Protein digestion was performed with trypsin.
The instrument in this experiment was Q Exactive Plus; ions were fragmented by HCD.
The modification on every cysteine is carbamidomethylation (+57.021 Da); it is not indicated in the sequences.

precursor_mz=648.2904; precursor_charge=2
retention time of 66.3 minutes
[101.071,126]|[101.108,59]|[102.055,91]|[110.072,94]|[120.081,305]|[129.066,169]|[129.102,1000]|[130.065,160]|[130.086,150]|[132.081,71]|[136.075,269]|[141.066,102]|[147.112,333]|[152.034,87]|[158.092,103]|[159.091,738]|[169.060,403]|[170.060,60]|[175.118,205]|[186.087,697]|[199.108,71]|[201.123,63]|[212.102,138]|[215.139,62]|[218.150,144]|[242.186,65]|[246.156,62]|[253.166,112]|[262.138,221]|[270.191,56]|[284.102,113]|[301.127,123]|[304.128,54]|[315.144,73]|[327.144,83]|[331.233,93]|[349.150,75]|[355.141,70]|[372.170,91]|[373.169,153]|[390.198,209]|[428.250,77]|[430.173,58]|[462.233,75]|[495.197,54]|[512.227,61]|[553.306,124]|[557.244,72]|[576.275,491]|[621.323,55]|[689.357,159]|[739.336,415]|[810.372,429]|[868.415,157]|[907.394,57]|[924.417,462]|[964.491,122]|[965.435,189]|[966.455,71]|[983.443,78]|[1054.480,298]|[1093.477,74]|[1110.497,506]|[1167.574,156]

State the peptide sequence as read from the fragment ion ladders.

The precursor at m/z 648.2904 with charge 2+ has a neutral mass of 1294.566 Da.

Here is the y series, read from the C-terminus and starting from water plus a proton (19.018):
y1 147.112: +128.094 = K
y2 262.138: +115.026 = D
y3 390.198: +128.060 = Q
y4 576.275: +186.077 = W
y5 739.336: +163.061 = Y
y6 810.372: +71.036 = A
y7 924.417: +114.045 = N
y8 1110.497: +186.080 = W
The last y ion falls 185.08 short of MH+, which corresponds to a gap that may be A + N, or G + Q (this step gives no order)

Take a proton (1.007) as the start and read the b series from the N-terminus:
b2 186.087: +185.080 = a gap that may be A + N, or G + Q (this step gives no order)
b 557.244: +371.157 = a gap (residues unknown)

That gives [gap 185.080]WNAYWQDK; these steps do not settle the rest.

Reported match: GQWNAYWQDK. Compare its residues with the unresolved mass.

185.080: GQ, 185.080 by calculation
Whole peptide: calculated 1294.573 Da, measured 1294.566.

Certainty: probable
Peak annotations:
Q immonium 101.071
K immonium 101.108
y1-H2O 129.102
y1-NH3 130.086
Y immonium 136.075
y1 147.112
a2 158.092
W immonium 159.091
b2-NH3 169.060
b2 186.087
y2 262.138
internal WN 301.127
internal QW 315.144
internal NAY 349.150
b3-NH3 355.141
y3-NH3 373.169
y3 390.198
internal WQD 430.173
b5 557.244
y4 576.275
y5 739.336
y6 810.372
y7-NH3 907.394
y7 924.417
y8-NH3 1093.477
y8 1110.497